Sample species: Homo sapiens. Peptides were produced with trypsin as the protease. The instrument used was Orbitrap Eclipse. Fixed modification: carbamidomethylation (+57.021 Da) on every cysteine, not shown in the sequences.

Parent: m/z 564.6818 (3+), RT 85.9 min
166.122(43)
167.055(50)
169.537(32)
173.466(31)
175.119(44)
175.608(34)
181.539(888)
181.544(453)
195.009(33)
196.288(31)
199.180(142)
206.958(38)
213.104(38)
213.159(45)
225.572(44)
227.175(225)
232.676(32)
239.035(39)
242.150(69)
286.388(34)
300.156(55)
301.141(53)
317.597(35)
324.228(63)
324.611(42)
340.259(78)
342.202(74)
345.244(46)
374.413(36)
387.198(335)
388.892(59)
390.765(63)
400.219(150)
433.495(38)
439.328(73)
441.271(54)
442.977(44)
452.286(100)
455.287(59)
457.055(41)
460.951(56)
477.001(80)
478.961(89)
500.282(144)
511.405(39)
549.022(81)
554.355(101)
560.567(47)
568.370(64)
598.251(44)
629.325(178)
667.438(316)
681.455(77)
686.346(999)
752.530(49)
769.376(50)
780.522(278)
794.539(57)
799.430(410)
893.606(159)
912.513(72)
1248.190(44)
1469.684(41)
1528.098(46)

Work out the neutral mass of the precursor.
Take the m/z, subtract 1.00728, multiply what remains by 3, and you get 1691.024 Da.

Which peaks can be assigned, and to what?
175.12 = y1 | 199.18 = a2 | 213.16 = int IV | 227.18 = b2 | 300.16 = int LGE | 340.26 = b3 | 342.20 = int VEL | 387.20 = y3 | 400.22 = y7++ | 439.33 = b4 | 441.27 = int IVVE | 455.29 = int VELL | 500.28 = y4 | 629.33 = y5 | 667.44 = b6 | 686.35 = y6 | 752.53 = a7 | 780.52 = b7 | 799.43 = y7 | 893.61 = b8 | 912.51 = y8

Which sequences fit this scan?
LLIVVELLLGEIPDR, 0.99